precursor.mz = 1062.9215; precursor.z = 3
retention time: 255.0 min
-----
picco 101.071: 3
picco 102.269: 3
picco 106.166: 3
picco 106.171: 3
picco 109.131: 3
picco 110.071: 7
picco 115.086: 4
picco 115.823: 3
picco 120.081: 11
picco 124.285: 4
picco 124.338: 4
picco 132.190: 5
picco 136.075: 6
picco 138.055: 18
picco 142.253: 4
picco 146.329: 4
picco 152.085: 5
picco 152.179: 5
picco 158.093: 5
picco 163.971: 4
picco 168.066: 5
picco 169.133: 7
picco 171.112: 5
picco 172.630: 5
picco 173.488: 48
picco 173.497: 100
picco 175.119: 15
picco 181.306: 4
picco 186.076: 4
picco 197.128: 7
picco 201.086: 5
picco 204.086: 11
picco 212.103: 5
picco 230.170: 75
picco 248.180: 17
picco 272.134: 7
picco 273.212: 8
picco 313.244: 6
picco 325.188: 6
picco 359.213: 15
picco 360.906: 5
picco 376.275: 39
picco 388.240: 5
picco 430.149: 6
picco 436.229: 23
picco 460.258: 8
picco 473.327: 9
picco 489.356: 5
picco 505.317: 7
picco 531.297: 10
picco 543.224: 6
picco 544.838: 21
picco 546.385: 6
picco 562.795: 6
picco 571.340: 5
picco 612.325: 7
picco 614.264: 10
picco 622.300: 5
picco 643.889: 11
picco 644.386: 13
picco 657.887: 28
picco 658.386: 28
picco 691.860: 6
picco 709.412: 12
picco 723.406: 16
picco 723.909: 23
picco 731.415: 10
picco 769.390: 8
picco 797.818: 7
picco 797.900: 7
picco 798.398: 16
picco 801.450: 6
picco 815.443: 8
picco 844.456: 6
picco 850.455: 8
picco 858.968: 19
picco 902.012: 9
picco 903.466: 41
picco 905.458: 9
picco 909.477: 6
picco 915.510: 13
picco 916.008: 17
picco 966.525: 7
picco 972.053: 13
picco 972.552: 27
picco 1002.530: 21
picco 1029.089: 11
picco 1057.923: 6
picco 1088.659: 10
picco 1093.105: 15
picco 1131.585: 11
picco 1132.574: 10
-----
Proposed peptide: (tmt)-ETAISK(tmt)PEMPSSLLLEVPALADFNR (0.99)
Theoretical neutral mass: 3185.7412 Da
Intensity explained: 47%
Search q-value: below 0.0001
Order not fixed by the main ion series: P7-E8, P10-S11, P18-L20, A21-D22, F23-N24
Assignments:
m/z 175.119: y1
m/z 436.229: y3
m/z 622.300: y5
m/z 903.466: y8
m/z 1002.530: y9
m/z 1131.585: y10
m/z 359.213: b1
m/z 460.258: b2
m/z 531.297: b3
m/z 644.386: b4
m/z 731.415: b5
m/z 1088.659: b6
m/z 544.838: b6 2+
m/z 657.887: b8 2+
m/z 723.406: b9 2+
m/z 815.443: b11 2+
m/z 858.968: b12 2+
m/z 915.510: b13 2+
m/z 972.053: b14 2+
m/z 1093.105: b16 2+
m/z 158.093: y1-NH3
m/z 272.134: y2-NH3
m/z 850.455: b12-NH3 2+
m/z 120.081: F immonium
m/z 230.170: intact tag
m/z 658.386: b8 2+ iso1
m/z 723.909: b9 2+ iso1
m/z 916.008: b13 2+ iso1
m/z 972.552: b14 2+ iso1

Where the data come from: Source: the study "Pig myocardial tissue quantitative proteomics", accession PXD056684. The sample is from Sus scrofa domesticus. Myocardial proteins were digested with trypsin on 30K filters and labelled with TMT10plex. Peptides were separated on a 50 cm C18 nano-column with a 300 min gradient and analysed on an Orbitrap Fusion by DDA with HCD fragmentation. Conditions of this sample: strain: Large White; material: myocardial tissue. The digestion used trypsin. Spectra from Orbitrap Fusion, fragmentation method HCD.